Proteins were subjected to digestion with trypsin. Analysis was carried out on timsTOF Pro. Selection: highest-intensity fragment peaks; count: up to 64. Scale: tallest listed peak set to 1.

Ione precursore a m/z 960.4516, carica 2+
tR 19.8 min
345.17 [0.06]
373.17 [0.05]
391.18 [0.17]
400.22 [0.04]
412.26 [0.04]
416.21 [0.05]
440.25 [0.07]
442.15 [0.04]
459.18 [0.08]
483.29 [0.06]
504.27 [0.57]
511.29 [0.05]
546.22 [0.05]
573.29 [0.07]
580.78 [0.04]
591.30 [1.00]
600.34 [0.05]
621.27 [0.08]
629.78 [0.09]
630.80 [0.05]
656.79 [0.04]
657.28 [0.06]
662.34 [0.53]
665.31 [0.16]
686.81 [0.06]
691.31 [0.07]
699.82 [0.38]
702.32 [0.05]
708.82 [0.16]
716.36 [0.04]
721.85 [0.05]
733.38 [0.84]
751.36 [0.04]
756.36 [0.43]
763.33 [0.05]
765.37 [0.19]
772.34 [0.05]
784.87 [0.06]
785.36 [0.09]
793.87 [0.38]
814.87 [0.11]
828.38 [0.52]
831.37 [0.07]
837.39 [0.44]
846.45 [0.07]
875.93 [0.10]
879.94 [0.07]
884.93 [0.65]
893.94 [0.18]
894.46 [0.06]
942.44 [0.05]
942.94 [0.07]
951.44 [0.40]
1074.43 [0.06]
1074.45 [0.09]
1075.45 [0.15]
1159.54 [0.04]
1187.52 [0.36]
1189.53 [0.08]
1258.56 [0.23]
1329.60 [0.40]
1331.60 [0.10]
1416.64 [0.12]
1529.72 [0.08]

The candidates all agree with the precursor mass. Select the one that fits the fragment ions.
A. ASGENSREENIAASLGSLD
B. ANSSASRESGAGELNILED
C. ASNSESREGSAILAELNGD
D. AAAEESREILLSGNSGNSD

ASGENSREENIAASLGSLD, option A.

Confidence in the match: 0.99
Marked peaks:
- 591.30: y6
- 733.38: y8
- 884.93: b18-H2O++
- 504.27: y5
- 662.34: y7
- 828.38: b17-H2O++
- 837.39: b17++
- 756.36: b15-H2O++
- 1329.60: b13
- 951.44: parent-H2O++
- 699.82: b14-H2O++
- 793.87: b16++
- 1187.52: b11
- 1258.56: b12
- 765.37: b15++
- 893.94: b18++
- 391.18: y4
- 665.31: b13++
- 708.82: b14++
- 1416.64: b14
- 629.78: b12++
- 1074.45: b10
- 785.36: b16-NH3++
- 459.18: b5
- 621.27: b12-NH3++
- 1529.72: b15
- 831.37: b8
- 573.29: y6-H2O
- 846.45: y9
- 345.17: internal SLGS
- 784.87: b16-H2O++
- 373.17: y4-H2O
- 702.32: b7
- 546.22: b6
- 1159.54: a11
- 442.15: b5-NH3
- 656.79: b13-NH3++